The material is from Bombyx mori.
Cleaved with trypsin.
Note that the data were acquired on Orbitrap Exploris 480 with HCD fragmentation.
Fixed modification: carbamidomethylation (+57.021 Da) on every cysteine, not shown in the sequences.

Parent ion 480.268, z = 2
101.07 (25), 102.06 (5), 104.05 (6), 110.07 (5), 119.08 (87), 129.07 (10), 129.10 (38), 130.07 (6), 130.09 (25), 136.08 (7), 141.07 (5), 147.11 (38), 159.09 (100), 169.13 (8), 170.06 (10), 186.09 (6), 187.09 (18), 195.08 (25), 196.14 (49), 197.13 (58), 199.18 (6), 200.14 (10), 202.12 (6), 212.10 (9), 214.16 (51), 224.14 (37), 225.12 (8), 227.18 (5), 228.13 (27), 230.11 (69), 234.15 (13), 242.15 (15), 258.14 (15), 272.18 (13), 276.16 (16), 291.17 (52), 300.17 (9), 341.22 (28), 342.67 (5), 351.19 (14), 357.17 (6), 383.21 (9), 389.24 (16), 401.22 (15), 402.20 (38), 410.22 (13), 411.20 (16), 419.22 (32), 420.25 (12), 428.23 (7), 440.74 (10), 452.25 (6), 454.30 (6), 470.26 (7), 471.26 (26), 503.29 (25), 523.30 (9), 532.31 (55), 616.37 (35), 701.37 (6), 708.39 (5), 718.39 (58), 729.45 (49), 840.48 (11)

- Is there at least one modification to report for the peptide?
  No reportable modification.

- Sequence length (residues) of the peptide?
  8 residues.

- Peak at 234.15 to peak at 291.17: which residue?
  Observed difference: 57.02. Matching residue: glycine (G). Residue mass: 57.02.

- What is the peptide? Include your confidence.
  QLWLQGSK
Reliability: high, 99%
Could also be: none

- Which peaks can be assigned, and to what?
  {"147.11": "y1", "234.15": "y2", "291.17": "y3", "419.22": "y4", "532.31": "y5", "718.39": "y6", "242.15": "b2", "428.23": "b3", "129.10": "y1-H2O", "130.09": "y1-NH3", "401.22": "y4-H2O", "402.20": "y4-NH3", "258.14": "y5-NH3++", "701.37": "y6-NH3", "351.19": "y6-NH3++", "224.14": "b2-H2O", "225.12": "b2-NH3", "410.22": "b3-H2O", "411.20": "b3-NH3", "523.30": "b4-H2O", "708.39": "b6-H2O", "101.07": "a1", "214.16": "a2", "471.26": "parent-H2O++", "186.09": "internal QG", "272.18": "internal LW-CO", "300.17": "internal LW", "159.09": "imm. W"}

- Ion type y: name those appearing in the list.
  y1, y2, y3, y4, y5 and y6.

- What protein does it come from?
  Low molecular mass lipoprotein 3 (LP3, Q00802), residues 80 to 87 (other genes whose proteins hold it: 8).

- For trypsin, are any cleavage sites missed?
  Missed cleavages: none.

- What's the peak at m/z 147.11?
  m/z 147.11 is due to y1, that is, the last residue (K), charge 1+.